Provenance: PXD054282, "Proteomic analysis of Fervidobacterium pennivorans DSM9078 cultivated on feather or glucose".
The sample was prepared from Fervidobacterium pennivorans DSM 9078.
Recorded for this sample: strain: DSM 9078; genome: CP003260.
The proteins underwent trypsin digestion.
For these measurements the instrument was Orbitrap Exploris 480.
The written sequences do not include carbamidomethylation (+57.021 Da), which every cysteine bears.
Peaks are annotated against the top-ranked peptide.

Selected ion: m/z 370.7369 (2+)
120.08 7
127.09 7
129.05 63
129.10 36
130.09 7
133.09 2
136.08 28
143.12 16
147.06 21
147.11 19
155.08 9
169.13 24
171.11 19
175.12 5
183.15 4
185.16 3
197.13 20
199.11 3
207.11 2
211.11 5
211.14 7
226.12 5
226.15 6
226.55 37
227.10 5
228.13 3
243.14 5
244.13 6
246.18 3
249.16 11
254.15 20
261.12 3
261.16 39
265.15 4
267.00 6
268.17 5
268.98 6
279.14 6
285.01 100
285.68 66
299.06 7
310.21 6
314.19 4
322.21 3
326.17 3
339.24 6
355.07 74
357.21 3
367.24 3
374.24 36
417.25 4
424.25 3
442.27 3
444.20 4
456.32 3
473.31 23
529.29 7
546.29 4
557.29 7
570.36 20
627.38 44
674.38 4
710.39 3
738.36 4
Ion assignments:
147.11  y1+ +K
261.16  y2+ +N
374.24  y3+ +I
473.31  y4+ +V
570.36  y5+ +P
285.68  y5++
627.38  y6+ +G
314.19  y6++
171.11  b2+ +LG
268.17  b3+ +P
367.24  b4+ +V
129.10  y1-H2O+
130.09  y1-NH3+
243.14  y2-H2O+
244.13  y2-NH3+
357.21  y3-NH3+
143.12  a2+
339.24  a4+
254.15  int GPV
310.21  int PVI
424.25  int PVIN
Assignment: LGPVINK
Probability: 0.99
Molecular formula: C34H61N9O9
Theoretical neutral mass: 739.4592 Da
Share of listed intensity explained: 42%
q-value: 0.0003
Protein: L-glutamate gamma-semialdehyde dehydrogenase (Ferpe_1995, H9UEV0)
Residues: 367-373
Neutral mass: 739.459 Da